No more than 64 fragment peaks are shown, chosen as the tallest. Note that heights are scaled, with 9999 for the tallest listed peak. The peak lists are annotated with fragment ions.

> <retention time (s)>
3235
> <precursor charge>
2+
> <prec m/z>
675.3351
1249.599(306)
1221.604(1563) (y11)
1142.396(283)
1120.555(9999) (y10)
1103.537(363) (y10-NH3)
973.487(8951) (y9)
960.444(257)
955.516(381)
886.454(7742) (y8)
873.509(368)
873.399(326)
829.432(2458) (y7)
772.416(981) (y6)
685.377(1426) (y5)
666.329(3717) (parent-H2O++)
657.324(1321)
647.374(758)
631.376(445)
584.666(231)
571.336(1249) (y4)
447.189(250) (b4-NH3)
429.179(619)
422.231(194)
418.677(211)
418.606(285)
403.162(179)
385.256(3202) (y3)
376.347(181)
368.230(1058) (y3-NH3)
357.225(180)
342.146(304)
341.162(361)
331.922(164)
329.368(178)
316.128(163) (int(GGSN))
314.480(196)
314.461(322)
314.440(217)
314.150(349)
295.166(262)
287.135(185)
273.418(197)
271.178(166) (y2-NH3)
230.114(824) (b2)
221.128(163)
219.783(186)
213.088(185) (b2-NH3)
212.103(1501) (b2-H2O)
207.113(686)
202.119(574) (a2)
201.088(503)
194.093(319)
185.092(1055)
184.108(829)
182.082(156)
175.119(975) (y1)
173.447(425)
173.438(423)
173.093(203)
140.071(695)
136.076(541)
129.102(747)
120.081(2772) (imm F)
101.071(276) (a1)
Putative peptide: QTFSGGSNWPLR
ID confidence: very high
PTMs: none; Molecular formula: C60H88N18O18; Monoisotopic mass: 1348.6524 Da; Bond coverage: 10 of 11; Protein match: Arylsulfatase I (ARSI, Q5FYB1); Taxon: Homo sapiens; Observed mass: 1348.656 Da

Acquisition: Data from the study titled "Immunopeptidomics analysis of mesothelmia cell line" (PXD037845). Sample: Homo sapiens. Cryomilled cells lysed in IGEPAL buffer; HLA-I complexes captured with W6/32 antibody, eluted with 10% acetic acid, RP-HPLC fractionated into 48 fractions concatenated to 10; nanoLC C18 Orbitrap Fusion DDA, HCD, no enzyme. Protease: none. Tandem mass spectra were obtained on Orbitrap Fusion.